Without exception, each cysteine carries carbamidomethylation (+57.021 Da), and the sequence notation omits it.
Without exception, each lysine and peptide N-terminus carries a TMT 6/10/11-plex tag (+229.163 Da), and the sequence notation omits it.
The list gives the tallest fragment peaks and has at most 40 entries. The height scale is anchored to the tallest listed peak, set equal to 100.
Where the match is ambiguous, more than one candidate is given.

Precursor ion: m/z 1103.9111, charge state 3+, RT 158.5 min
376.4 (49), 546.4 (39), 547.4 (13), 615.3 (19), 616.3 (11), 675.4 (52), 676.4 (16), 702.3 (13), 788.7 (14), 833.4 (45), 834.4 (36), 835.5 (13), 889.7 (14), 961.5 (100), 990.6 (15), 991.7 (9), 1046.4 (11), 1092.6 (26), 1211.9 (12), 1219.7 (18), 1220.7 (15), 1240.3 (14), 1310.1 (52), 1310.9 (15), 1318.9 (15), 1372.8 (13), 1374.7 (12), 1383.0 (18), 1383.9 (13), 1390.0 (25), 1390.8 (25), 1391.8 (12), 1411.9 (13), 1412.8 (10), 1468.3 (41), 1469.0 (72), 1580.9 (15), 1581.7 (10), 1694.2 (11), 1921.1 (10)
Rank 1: SGAAVSMPGM(+15.99)MDTVLNLGLNDTTIEGLK, probability 0.45; SGAAVSMPGMM(+15.99)DTVLNLGLNDTTIEGLK, probability 0.45
From protein: Pyruvate, phosphate dikinase (PPDK, A0SNX6)
Identified fragments for the first candidate: 376.4 is y1, 546.4 is y3, 675.4 is y4, 788.7 is y5, 889.7 is y6, 990.6 is y7, 1219.7 is y9, 1390.0 is y11, 1469.0 is y26^2+, 615.3 is b5, 702.3 is b6, 833.4 is b7, 1580.9 is b14, 1921.1 is b17, 1046.4 is b19^2+, 1383.0 is b25^2+, 1372.8 is y11-NH3, 547.4 is y3 isotope, 676.4 is y4 isotope, 991.7 is y7 isotope, 1220.7 is y9 isotope, 1390.8 is y11 isotope, 1581.7 is b14 isotope

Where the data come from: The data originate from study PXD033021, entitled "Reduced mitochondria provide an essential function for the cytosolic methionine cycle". The sample is from Paratrimastix pyriformis. Sample conditions: material: cells; tmt channels: differential centrifugation subcellular fractions (LOPIT). Proteins were subjected to digestion with trypsin. Acquired on Orbitrap Fusion with CID. Fragments were measured at unit resolution, so match them within 0.5 m/z.